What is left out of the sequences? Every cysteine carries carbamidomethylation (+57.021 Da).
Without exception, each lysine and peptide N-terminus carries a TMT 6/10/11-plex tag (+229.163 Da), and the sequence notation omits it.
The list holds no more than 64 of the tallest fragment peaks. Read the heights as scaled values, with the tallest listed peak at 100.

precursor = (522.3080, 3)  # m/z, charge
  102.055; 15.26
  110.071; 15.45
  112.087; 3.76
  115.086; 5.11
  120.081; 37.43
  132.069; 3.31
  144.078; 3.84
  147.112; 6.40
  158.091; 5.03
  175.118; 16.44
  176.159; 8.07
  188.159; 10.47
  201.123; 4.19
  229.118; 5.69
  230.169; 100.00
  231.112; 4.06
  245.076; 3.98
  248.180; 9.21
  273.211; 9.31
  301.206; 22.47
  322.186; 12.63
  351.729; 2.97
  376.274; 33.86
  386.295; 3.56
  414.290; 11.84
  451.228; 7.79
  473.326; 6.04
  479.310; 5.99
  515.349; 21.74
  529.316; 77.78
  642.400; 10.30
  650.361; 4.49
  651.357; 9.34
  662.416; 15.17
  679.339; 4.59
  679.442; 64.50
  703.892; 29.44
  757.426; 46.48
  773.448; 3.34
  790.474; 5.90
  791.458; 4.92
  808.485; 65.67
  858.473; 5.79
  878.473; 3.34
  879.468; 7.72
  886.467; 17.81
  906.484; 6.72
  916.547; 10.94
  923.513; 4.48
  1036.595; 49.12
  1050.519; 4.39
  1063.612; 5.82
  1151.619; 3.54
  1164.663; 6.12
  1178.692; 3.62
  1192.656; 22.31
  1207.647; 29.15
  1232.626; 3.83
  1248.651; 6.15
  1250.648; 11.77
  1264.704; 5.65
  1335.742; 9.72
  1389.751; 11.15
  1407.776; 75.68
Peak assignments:
* 102.055 = immonium E
* 112.087 = immonium R-NH3
* 120.081 = immonium F
* 201.123 = LN[Deamidated]-CO internal
* 229.118 = LN[Deamidated] internal
* 230.169 = tag ion
* 245.076 = DE internal
* 273.211 = a1
* 301.206 = b1
* 376.274 = y1
* 386.295 = a2
* 414.290 = b2
* 515.349 = y2-NH3
* 529.316 = b3
* 642.400 = b4
* 662.416 = y3-NH3
* 679.442 = y3
* 757.426 = b5
* 790.474 = y4-H2O
* 791.458 = y4-NH3
* 808.485 = y4
* 858.473 = a6
* 886.467 = b6
* 906.484 = y5-NH3
* 923.513 = y5
* 1036.595 = y6
* 1151.619 = y7
* 1264.704 = y8
Candidates:
  ALN[Deamidated]IDEFRK, probability 99%
PTMs: deamidation on N3
Calculated monoisotopic mass: 1563.9026 Da
Precursor mass error: -0.3 ppm
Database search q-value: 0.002

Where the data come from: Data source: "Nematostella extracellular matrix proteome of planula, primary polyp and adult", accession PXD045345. The sample comes from Nematostella vectensis. Sample conditions: material: decellularized mesoglea (extracellular matrix). Peptides were generated by digestion with trypsin. Run on Q Exactive.